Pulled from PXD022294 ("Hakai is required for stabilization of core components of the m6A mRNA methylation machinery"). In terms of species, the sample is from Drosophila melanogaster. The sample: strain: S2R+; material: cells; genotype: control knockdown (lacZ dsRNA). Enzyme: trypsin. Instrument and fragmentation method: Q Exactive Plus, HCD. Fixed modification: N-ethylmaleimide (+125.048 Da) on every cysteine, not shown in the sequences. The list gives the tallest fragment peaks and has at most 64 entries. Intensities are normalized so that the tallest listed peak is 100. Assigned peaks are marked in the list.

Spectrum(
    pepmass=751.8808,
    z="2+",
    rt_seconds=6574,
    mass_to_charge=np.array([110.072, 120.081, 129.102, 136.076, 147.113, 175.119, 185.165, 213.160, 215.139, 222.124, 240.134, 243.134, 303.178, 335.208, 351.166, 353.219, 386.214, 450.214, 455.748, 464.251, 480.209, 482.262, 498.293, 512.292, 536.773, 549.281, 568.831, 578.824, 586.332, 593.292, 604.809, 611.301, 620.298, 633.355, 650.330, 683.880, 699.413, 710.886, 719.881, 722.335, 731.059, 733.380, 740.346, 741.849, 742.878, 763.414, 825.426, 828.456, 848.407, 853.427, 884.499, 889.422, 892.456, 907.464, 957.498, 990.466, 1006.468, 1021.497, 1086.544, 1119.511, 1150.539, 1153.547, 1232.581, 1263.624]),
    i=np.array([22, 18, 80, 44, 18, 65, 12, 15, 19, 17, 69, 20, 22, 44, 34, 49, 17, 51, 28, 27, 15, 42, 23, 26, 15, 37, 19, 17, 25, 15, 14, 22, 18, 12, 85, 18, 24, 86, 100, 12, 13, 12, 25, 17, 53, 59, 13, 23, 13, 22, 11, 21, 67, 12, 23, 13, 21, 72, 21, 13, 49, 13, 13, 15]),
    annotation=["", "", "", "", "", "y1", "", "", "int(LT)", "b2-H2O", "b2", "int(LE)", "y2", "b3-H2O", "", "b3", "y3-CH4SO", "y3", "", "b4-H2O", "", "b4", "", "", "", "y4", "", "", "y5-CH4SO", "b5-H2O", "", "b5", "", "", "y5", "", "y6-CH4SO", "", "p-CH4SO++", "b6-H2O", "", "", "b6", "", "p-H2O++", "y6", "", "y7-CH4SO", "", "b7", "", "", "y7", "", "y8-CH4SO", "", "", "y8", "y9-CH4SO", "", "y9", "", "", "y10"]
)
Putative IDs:
- (-17.03)-QKLEEELTVM(+15.99)QR: very high, 99%
Mods: cyclisation to pyroglutamate on the N-terminus and oxidation on M10
Chemical formula: C63H107N17O23S
Calculated monoisotopic mass: 1501.7446 Da
Precursor mass error: +1.6 ppm